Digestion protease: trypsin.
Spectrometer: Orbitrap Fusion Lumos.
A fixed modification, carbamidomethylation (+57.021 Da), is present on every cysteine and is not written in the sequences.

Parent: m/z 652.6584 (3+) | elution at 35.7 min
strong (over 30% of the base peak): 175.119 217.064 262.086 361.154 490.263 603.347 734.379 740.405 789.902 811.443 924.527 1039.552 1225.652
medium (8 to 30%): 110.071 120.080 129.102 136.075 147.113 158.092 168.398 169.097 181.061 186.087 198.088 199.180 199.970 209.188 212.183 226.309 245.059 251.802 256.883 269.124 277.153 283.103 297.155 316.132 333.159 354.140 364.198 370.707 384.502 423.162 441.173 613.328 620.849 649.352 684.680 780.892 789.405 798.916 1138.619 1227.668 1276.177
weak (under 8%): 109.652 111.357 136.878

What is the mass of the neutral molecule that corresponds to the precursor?
Mass (neutral) 1954.953 Da, computed as (m/z − 1.00728) × 3.

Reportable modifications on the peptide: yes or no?
Yes, as follows: oxidation on M1.

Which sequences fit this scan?
M(+15.99)NVQGNASVDLAHLTVDR 0.99

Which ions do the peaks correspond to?
110.071  imm(H)
158.092  y1-NH3
175.119  y1
186.087  internal QG
198.088  b2-CH4SO
245.059  b2-NH3
262.086  b2
297.155  b3-CH4SO
333.159  a3
361.154  b3
370.707  y6²⁺
490.263  y4
603.347  y5
613.328  y11²⁺
734.379  y14²⁺
740.405  y6
789.405  y15-H2O²⁺
789.902  y15-NH3²⁺
811.443  y7
924.527  y8
1039.552  y9
1138.619  y10
1225.652  y11